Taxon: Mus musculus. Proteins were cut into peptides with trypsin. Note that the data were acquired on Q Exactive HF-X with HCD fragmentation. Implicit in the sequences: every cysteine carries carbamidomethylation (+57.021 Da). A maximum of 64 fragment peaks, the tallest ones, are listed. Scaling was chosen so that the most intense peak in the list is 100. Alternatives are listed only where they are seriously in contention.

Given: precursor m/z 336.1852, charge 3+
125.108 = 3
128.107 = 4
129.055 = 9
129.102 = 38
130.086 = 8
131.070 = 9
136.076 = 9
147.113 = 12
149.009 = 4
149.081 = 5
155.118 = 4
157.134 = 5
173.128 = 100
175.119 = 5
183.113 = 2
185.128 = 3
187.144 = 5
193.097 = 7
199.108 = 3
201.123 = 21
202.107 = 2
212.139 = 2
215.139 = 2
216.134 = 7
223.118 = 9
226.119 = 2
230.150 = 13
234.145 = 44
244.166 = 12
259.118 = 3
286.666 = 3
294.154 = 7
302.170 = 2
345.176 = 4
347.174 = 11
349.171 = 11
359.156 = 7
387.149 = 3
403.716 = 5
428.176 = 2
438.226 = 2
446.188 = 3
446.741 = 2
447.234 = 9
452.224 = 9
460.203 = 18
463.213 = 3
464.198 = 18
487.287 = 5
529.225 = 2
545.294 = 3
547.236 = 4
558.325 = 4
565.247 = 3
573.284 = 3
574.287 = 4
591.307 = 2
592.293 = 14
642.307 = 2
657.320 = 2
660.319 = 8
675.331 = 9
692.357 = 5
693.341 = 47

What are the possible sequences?
1. LSITKDN[+0.9840]SK (confidence 99%)

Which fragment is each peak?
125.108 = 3 [?]
128.107 = 4 [?]
129.055 = 9 [?]
129.102 = 38 [y1-H2O]
130.086 = 8 [y1-NH3]
131.070 = 9 [?]
136.076 = 9 [?]
147.113 = 12 [y1]
149.009 = 4 [?]
149.081 = 5 [?]
155.118 = 4 [?]
157.134 = 5 [?]
173.128 = 100 [a2]
175.119 = 5 [?]
183.113 = 2 [b2-H2O]
185.128 = 3 [?]
187.144 = 5 [internal IT-CO]
193.097 = 7 [?]
199.108 = 3 [?]
201.123 = 21 [b2]
202.107 = 2 [?]
212.139 = 2 [internal TK-H2O]
215.139 = 2 [internal IT]
216.134 = 7 [y2-H2O]
223.118 = 9 [?]
226.119 = 2 [?]
230.150 = 13 [internal TK]
234.145 = 44 [y2]
244.166 = 12 [?]
259.118 = 3 [?]
286.666 = 3 [?]
294.154 = 7 [?]
302.170 = 2 [internal SIT]
345.176 = 4 [internal TKD]
347.174 = 11 [y6++]
349.171 = 11 [y3]
359.156 = 7 [internal KDN[+0.9840]]
387.149 = 3 [?]
403.716 = 5 [y7++]
428.176 = 2 [?]
438.226 = 2 [y8-H2O++]
446.188 = 3 [y4-H2O]
446.741 = 2 [?]
447.234 = 9 [y8++]
452.224 = 9 [?]
460.203 = 18 [internal TKDN[+0.9840]]
463.213 = 3 [?]
464.198 = 18 [y4]
487.287 = 5 [?]
529.225 = 2 [?]
545.294 = 3 [?]
547.236 = 4 [?]
558.325 = 4 [?]
565.247 = 3 [?]
573.284 = 3 [?]
574.287 = 4 [y5-H2O]
591.307 = 2 [?]
592.293 = 14 [y5]
642.307 = 2 [?]
657.320 = 2 [?]
660.319 = 8 [?]
675.331 = 9 [y6-H2O]
692.357 = 5 [?]
693.341 = 47 [y6]

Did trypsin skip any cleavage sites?
Yes; the enzyme missed 1, after K5.

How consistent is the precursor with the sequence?
theoretical_mz=336.1854; error=-0.5 ppm.

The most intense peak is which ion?
m/z 173.128 corresponds to a2, i.e. the first 2 residues (LS), charge 1+, minus CO.